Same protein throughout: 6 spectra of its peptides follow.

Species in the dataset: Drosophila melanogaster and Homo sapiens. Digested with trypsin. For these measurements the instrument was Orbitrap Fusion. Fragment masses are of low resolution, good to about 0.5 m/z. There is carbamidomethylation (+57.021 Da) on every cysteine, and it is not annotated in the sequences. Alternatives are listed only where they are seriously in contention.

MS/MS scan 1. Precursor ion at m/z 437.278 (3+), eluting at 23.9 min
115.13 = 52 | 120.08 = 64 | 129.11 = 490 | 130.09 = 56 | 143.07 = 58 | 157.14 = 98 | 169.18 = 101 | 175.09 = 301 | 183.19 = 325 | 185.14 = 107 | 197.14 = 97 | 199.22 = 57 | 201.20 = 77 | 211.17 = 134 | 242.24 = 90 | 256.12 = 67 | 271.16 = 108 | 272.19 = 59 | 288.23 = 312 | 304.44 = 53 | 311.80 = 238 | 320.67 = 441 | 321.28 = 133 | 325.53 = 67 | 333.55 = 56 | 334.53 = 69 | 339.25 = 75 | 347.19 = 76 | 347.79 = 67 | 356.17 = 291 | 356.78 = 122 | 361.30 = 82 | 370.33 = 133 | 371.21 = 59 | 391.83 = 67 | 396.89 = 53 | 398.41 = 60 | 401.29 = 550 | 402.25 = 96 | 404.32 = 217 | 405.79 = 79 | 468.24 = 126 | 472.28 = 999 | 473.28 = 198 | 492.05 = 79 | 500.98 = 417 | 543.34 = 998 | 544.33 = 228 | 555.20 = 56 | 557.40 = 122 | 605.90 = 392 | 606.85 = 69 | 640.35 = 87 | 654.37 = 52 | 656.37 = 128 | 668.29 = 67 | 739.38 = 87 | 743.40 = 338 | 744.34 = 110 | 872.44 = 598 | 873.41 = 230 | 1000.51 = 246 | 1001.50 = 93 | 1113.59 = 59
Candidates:
- VPLKESLAALIR (secure, 99%)
Fragment ions: 472.28: y4, 543.34: y5, 872.44: y8, 401.29: y3, 500.98: y9++, 605.90: y11++, 743.40: y7, 288.23: y2, 175.09: y1, 1000.51: y9, 873.41: y8 iso1, 544.33: y5 iso1, 404.32: y11+++, 473.28: y4 iso1, 656.37: y6, 557.40: y10++, 744.34: y7 iso1, 271.16: y2-NH3, 169.18: a2, 157.14: y1-H2O, 197.14: b2, 402.25: y3 iso1, 1001.50: y9 iso1, 201.20: y3++, 1113.59: y10, 654.37: b6

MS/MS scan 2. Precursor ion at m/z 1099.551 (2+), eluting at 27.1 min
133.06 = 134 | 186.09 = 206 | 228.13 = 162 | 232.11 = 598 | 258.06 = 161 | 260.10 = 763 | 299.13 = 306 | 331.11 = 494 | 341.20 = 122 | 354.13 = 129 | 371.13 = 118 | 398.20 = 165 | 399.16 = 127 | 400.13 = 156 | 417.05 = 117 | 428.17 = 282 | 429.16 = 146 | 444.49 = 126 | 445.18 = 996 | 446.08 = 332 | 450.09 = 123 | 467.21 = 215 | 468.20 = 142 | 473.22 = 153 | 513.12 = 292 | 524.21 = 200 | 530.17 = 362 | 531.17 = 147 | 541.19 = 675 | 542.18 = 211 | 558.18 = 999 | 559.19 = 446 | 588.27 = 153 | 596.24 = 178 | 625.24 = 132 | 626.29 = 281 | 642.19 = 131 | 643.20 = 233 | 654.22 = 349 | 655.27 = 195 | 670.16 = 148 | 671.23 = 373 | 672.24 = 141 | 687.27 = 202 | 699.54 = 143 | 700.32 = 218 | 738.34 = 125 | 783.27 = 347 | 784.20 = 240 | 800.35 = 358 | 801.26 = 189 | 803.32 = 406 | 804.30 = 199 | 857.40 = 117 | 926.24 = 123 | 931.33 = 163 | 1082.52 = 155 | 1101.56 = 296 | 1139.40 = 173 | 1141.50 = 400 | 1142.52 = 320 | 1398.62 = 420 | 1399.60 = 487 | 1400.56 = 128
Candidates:
- CVANILEPCPLQSQDNVIK (secure, 99%)
Fragment ions: 558.18: b5, 445.18: b4, 260.10: y2, 541.19: b5-NH3, 232.11: a2, 331.11: b3, 559.19: b5 iso1, 1398.62: y12, 803.32: y7, 1141.50: y10, 671.23: b6, 530.17: a5, 800.35: b7, 654.22: b6-NH3, 783.27: b7-NH3, 446.08: b4 iso1, 1142.52: y10 iso1, 428.17: b4-NH3, 643.20: a6, 700.32: y12++, 542.18: b5-NH3 iso1, 804.30: y7 iso1, 655.27: b6-NH3 iso1, 801.26: b7 iso1, 931.33: y8, 473.22: y4, 588.27: y5, 672.24: b6 iso1, 133.06: a1, 341.20: y3-H2O, 417.05: a4

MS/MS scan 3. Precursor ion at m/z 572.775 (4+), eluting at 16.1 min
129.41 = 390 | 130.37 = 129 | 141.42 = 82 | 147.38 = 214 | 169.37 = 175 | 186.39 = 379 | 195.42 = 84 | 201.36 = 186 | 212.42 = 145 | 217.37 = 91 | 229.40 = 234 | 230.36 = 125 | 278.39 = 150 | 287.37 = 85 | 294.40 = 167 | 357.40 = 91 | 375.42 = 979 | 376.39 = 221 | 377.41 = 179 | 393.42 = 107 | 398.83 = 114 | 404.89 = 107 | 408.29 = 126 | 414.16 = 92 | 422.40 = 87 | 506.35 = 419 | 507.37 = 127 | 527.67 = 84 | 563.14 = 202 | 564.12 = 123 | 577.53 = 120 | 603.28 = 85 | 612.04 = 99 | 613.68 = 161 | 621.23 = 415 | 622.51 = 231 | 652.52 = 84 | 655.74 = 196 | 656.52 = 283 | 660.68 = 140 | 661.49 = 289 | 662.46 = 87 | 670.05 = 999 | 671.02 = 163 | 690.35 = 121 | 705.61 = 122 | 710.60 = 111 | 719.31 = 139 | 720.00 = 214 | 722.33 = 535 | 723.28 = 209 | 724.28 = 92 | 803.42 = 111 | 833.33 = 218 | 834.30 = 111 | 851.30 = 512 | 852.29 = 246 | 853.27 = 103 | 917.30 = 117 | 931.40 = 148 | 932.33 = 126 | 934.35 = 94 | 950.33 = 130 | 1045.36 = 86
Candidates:
- ANTKDEEEKPPVVETDMPMK (secure, 99%)
Fragment ions: 670.05: b12++, 375.42: y3, 722.33: y6, 851.30: y7, 506.35: y4, 621.23: y5, 186.39: b2, 852.29: y7 iso1, 622.51: y11++, 376.39: y3 iso1, 147.38: y1, 723.28: y6 iso1, 278.39: y2, 719.31: b13++, 950.33: y8, 507.37: y4 iso1, 917.30: b8, 710.60: b13-H2O++, 287.37: b3

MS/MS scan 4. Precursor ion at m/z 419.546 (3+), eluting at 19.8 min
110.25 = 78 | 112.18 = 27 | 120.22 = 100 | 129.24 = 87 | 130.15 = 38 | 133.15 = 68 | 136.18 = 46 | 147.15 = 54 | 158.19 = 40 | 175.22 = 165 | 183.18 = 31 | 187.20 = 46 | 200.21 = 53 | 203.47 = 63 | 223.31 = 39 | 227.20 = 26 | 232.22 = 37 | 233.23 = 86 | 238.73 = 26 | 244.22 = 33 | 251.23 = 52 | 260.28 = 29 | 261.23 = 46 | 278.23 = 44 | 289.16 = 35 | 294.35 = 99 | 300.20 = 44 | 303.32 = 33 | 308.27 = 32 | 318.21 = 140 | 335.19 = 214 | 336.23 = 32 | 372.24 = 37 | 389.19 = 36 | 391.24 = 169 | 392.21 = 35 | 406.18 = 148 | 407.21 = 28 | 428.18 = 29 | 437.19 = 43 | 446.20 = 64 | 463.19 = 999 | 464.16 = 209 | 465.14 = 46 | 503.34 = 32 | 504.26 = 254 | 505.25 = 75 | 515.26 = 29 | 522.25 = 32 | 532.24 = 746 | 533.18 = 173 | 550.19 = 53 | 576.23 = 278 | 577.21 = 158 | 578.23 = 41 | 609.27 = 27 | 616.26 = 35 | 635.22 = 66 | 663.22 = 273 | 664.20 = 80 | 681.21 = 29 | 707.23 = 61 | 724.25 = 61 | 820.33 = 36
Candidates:
- EGLHLMLGACR (secure, 99%)
Fragment ions: 463.19: y4, 532.24: b5-H2O, 576.23: y5, 663.22: b6-H2O, 335.19: y2, 464.16: y4 iso1, 533.18: b5-H2O iso1, 175.22: y1, 406.18: y3, 318.21: y2-NH3, 664.20: b6-H2O iso1, 707.23: y6, 550.19: b5, 187.20: b2, 300.20: b3, 437.19: b4, 820.33: y7, 681.21: b6, 407.21: y3 iso1

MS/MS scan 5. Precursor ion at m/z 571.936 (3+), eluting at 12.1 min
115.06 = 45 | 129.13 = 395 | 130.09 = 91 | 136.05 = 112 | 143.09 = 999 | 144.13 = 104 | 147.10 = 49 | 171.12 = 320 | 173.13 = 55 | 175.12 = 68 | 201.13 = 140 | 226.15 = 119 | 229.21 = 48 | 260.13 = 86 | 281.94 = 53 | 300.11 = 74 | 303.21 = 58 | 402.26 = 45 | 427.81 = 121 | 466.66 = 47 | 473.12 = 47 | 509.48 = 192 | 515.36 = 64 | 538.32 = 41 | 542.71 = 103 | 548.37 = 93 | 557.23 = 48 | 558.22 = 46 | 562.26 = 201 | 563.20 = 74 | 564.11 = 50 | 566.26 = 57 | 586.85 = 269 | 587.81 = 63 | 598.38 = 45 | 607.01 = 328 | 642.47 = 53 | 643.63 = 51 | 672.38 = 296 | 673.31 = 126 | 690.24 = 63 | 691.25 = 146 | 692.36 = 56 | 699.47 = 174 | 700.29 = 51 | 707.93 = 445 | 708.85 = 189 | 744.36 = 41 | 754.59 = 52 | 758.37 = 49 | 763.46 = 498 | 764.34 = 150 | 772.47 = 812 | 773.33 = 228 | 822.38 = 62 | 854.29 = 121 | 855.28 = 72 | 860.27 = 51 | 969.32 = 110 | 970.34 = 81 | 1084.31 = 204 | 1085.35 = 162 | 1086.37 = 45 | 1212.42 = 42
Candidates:
- AVEAMKDDYECVRK (secure, 99%)
Fragment ions: 143.09: a2, 772.47: y12++, 763.46: y12-H2O++, 707.93: y11++, 129.13: y1-H2O, 607.01: y9++, 171.12: b2, 672.38: y10++, 1084.31: y8, 562.26: y4, 1085.35: y8 iso1, 691.25: y5, 854.29: y6, 427.81: y6++, 136.05: imm. Y, 969.32: y7, 542.71: y8++, 548.37: y13+++, 970.34: y7 iso1, 563.20: y4 iso1, 300.11: b3, 855.28: y6 iso1, 303.21: y2, 692.36: y5 iso1, 860.27: b8, 147.10: y1, 402.26: y3, 1212.42: y9

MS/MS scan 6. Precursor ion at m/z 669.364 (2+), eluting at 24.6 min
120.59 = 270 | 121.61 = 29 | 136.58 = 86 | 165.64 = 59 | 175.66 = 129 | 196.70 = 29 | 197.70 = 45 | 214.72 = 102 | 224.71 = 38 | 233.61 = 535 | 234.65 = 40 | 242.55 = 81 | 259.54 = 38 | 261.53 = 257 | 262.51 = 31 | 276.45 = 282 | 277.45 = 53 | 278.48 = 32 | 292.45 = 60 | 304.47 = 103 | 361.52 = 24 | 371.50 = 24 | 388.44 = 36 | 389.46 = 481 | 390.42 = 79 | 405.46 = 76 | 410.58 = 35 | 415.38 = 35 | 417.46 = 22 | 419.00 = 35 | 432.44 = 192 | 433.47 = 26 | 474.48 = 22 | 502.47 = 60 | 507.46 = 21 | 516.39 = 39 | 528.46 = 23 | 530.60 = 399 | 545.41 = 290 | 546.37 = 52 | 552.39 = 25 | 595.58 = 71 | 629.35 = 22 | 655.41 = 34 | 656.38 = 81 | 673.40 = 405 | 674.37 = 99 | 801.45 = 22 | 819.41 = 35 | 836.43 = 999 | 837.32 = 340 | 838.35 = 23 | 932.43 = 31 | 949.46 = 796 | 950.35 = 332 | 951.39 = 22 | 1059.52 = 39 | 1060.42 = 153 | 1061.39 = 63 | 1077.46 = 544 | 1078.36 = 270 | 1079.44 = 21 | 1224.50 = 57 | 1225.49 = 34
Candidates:
- IFQLYQLQER (secure, 99%)
Fragment ions: 836.43: y6, 949.46: y7, 1077.46: y8, 389.46: b3, 673.40: y5, 530.60: y8-H2O++, 837.32: y6 iso1, 950.35: y7 iso1, 545.41: y4, 1078.36: y8 iso1, 261.53: b2, 432.44: y3, 304.47: y2, 674.37: y5 iso1, 656.38: y5-NH3, 390.42: b3 iso1, 502.47: b4, 546.37: y4 iso1, 1059.52: y8-H2O, 419.00: y6++, 415.38: y3-NH3, 819.41: y6-NH3, 655.41: y5-H2O, 433.47: y3 iso1, 361.52: a3, 371.50: b3-H2O, 528.46: y4-NH3, 474.48: a4

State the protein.
Integrator complex subunit 4 (IntS4, Q9W3E1, Drosophila melanogaster).

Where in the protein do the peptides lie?
IFQLYQLQER (135-144), AVEAMKDDYECVRK (294-307), EGLHLMLGACR (522-532), VPLKESLAALIR (741-752), ANTKDEEEKPPVVETDMPMK (815-834), CVANILEPCPLQSQDNVIK (891-909).

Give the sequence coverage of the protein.
Coverage 8% (86/1022 residues).